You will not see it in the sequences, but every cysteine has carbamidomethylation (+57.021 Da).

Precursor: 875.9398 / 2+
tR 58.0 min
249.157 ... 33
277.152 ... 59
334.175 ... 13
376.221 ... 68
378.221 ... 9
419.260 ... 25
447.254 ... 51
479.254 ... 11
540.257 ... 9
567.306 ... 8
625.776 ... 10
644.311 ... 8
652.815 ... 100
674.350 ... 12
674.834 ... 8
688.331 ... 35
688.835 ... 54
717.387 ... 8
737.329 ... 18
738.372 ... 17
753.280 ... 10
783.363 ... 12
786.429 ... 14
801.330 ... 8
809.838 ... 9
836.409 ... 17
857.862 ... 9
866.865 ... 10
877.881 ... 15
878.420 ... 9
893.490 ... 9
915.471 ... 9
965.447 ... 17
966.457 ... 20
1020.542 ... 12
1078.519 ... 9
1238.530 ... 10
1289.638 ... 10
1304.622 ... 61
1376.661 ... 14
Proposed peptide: YLVAPELEVEEFNAK, probability 0.90
Modified residues: none | Calculated monoisotopic mass: 1749.8825 Da | Precursor mass error: -10.0 ppm | Peptide ends: one end was not made by the enzyme
Identified fragments:
479.25	y(4)
737.33	y(6)
836.41	y(7)
965.45	y(8)
1078.52	y(9)
1304.62	y(11)
652.82	y(11)²⁺
688.33	y(12)²⁺
277.15	b(2)
376.22	b(3)
447.25	b(4)
786.43	b(7)
915.47	b(8)
644.31	y(11)-NH3²⁺
249.16	a(2)
419.26	a(4)
688.84	y(12)²⁺ iso1
966.46	y(8) iso1

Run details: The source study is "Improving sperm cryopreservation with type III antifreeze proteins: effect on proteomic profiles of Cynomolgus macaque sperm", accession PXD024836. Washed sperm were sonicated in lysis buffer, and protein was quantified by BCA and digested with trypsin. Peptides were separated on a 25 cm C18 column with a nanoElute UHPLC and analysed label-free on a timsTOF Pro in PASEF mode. The sample: organism: Macaca fascicularis; material: sperm. The digestion used trypsin. These spectra were measured on timsTOF Pro.